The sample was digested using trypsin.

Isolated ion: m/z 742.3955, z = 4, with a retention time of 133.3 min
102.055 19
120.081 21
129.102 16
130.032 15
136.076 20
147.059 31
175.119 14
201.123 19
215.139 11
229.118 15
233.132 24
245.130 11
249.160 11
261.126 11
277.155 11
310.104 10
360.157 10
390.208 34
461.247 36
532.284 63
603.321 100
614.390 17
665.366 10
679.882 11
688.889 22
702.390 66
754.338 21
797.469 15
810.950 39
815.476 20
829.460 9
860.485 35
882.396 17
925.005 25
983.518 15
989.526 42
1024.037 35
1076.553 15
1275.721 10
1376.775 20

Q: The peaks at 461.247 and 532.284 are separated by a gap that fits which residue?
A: A gap of 71.037 fits alanine (A), residue mass 71.037.

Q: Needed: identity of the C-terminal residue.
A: The residue is arginine (R).

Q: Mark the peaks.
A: 102.055 immonium E | 120.081 immonium F | 175.119 y1 | 201.123 a2 | 215.139 int(TI) | 229.118 b2 | 245.130 int(IM) | 360.157 b3 | 390.208 y4 | 461.247 y5 | 532.284 y6 | 603.321 y7 | 679.882 b12-H2O²⁺ | 688.889 b12²⁺ | 702.390 y8 | 797.469 y9-H2O | 810.950 b14²⁺ | 815.476 y9 | 829.460 b7 | 860.485 b15²⁺ | 925.005 b16²⁺ | 989.526 y10 | 1076.553 b18²⁺ | 1275.721 b11 | 1376.775 b12

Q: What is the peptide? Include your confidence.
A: DIMVTIRPHVLTPFVEEC[+71.0371]LVAAAGGTR
Estimated confidence: 90%